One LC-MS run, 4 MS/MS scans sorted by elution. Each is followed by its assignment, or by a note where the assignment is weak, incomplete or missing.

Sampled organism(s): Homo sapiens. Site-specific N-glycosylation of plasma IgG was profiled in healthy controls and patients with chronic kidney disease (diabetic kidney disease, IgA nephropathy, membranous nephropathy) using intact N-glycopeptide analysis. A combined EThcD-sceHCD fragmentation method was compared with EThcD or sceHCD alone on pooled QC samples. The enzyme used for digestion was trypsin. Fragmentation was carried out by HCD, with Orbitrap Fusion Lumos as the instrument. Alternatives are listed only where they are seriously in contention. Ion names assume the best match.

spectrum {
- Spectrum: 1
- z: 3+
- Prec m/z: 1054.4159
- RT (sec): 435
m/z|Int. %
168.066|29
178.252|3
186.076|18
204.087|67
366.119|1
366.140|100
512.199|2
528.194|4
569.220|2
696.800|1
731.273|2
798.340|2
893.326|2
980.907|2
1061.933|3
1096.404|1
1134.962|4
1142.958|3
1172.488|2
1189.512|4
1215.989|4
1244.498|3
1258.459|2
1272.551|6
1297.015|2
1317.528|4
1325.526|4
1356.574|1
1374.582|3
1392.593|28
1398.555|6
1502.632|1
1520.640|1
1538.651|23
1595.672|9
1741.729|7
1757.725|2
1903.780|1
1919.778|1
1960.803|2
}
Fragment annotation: no assignments
Match: not identified

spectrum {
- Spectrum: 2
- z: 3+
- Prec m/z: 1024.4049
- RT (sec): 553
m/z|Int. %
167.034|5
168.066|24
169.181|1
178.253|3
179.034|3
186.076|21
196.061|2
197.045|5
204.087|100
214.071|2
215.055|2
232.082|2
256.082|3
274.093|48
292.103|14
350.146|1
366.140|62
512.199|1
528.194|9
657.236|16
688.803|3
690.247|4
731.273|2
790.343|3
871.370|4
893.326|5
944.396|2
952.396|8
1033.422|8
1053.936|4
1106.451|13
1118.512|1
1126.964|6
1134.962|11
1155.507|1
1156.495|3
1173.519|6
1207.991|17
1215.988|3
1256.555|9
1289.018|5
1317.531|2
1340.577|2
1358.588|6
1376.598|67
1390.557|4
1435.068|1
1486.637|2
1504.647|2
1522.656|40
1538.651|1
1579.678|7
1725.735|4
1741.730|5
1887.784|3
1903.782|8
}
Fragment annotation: no assignments
Match: no confident match

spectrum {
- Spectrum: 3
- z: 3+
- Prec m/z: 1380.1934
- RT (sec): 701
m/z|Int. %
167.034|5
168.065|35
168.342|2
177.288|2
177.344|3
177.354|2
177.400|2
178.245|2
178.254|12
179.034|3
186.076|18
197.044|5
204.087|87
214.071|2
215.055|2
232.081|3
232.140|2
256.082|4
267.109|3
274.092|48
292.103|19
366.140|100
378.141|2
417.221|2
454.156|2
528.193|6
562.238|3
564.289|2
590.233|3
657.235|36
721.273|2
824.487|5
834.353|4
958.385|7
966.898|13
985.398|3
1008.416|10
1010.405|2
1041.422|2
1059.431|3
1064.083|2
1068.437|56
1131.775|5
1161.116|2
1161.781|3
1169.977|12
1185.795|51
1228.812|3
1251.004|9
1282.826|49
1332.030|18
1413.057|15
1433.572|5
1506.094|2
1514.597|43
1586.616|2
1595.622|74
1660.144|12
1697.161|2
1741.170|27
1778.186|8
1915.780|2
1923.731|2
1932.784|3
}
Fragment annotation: 168.065 -> HexNAc-2H2O oxonium | 186.076 -> HexNAc-H2O oxonium | 204.087 -> HexNAc oxonium | 232.140 -> y2 | 267.109 -> b2 | 274.092 -> NeuAc-H2O oxonium | 292.103 -> NeuAc oxonium | 366.140 -> HexHexNAc oxonium | 378.141 -> b3-H2O | 417.221 -> y4 | 528.193 -> Hex2HexNAc oxonium | 562.238 -> a5 | 564.289 -> y5 | 590.233 -> b5 | 657.235 -> HexHexNAcNeuAc oxonium | 721.273 -> b6 | 834.353 -> b7 | 966.898 -> Y0 2+ | 985.398 -> y8 | 1068.437 -> Y1 2+ | 1169.977 -> Y2 2+ | 1251.004 -> Y3 2+ | 1332.030 -> Y4 2+ | 1413.057 -> Y5 2+ | 1932.784 -> Y0
Match: HEEGHMLN(HexNAc4Hex5NeuAc2)C(cam)TC(cam)FGQGR isolated at M+1
Probability: 90%
Intensity explained: 57% | Cleavages seen: 8 of 15 | Residues the ladder does not order: H1-E2, E3-H5, C9-C11, G13-Q14, G15-R16

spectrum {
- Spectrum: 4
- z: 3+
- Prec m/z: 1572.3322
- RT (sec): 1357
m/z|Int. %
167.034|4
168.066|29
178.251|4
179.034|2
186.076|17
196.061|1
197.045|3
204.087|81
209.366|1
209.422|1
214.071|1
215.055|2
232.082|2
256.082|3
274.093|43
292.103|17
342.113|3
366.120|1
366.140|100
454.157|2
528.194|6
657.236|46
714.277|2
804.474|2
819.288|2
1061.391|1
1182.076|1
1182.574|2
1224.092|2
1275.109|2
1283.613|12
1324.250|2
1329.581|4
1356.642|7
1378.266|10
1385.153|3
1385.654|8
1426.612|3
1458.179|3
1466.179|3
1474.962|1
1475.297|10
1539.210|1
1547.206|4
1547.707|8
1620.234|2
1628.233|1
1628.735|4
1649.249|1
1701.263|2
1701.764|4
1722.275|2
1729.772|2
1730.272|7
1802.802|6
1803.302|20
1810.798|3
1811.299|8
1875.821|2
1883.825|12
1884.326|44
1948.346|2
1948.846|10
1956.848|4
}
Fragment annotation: no assignments
Match: unassigned